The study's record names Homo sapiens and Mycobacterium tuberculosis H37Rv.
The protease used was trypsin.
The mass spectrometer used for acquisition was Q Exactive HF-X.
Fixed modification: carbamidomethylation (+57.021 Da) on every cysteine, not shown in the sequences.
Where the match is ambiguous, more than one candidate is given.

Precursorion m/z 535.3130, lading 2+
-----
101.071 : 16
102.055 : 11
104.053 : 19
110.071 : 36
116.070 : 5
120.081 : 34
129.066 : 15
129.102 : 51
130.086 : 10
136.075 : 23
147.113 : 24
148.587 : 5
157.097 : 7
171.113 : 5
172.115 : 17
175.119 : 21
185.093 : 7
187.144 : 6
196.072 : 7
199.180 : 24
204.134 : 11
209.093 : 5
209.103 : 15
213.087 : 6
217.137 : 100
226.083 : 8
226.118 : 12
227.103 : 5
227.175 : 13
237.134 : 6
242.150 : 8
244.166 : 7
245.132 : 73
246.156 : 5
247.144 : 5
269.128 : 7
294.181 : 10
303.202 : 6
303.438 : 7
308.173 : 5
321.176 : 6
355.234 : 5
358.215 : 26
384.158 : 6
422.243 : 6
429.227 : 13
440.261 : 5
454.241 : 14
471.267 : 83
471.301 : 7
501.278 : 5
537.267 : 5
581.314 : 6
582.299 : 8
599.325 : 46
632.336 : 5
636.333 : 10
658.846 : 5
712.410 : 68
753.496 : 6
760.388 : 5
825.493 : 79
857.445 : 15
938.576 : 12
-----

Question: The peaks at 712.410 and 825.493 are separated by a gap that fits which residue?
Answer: The gap is 113.083, which matches leucine or isoleucine (L/I), residue mass 113.084.

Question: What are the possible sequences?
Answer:
1) MLLLQPQAR | 99%

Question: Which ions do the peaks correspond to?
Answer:
  101.071 Imm-Q
  104.053 Imm-M
  175.119 y1
  199.180 internal-LL-CO
  217.137 a2
  226.118 internal-QP
  227.175 internal-LL
  242.150 internal-LQ
  245.132 b2
  246.156 y2
  355.234 internal-LLQ
  358.215 b3
  454.241 y4-NH3
  471.267 y4
  471.301 b4
  582.299 y5-NH3
  599.325 y5
  712.410 y6
  825.493 y7
  938.576 y8
Likely interfering peptide: AHVGKPAPEFQATAVVDGAFK (4+, m/z 535.78): y1 147.113, b2 209.103, y2 294.181, b3 308.173, y4 422.243, y5 537.267, y6 636.333